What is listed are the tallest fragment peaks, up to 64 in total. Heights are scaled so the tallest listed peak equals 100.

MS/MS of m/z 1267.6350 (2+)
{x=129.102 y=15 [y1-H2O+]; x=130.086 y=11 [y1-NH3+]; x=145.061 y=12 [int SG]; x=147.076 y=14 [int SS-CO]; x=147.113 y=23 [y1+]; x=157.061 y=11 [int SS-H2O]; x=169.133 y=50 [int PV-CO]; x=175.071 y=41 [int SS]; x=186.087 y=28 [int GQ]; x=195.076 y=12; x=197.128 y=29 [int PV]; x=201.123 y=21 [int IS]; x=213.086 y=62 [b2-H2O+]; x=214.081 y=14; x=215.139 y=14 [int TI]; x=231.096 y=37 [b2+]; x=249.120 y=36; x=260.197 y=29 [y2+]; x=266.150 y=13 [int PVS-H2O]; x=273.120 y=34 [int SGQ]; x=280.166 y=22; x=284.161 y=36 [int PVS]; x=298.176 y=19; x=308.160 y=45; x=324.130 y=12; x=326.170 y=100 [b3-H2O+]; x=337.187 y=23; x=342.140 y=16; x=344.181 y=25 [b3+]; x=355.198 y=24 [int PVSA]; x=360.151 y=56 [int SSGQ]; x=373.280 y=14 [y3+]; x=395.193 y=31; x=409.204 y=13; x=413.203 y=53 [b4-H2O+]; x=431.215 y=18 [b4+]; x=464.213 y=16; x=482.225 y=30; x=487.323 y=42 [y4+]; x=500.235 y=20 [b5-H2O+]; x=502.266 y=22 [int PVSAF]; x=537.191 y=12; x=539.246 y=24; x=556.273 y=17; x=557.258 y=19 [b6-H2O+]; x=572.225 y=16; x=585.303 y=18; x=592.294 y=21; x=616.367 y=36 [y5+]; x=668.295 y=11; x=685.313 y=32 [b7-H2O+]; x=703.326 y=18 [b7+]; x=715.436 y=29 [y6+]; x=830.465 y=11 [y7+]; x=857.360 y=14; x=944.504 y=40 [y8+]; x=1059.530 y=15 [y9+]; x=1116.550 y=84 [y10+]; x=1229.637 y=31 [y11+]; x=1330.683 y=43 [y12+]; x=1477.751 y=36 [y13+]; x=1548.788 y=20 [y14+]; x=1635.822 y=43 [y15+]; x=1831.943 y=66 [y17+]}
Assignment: ETISSGQPVSAFTLGDNDVENLLK
How sure: 99%
Formula: C109H176N28O41
Precursor error: +0.3 ppm
Explained intensity: 76%
Stretches of unproven order: E1-T2, S5-Q7, P8-V9

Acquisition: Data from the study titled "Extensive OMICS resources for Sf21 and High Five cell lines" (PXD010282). Species listed for the study: Spodoptera frugiperda and Trichoplusia ni. Sample details: strain: Sf21; material: cells; extract: tryptic peptides, high pH reversed-phase prefractionated; method: MaxQuant Andromeda peak list, HCD FTMS. Digested with trypsin. Charge deconvolution was applied to those fragments whose charge was readable.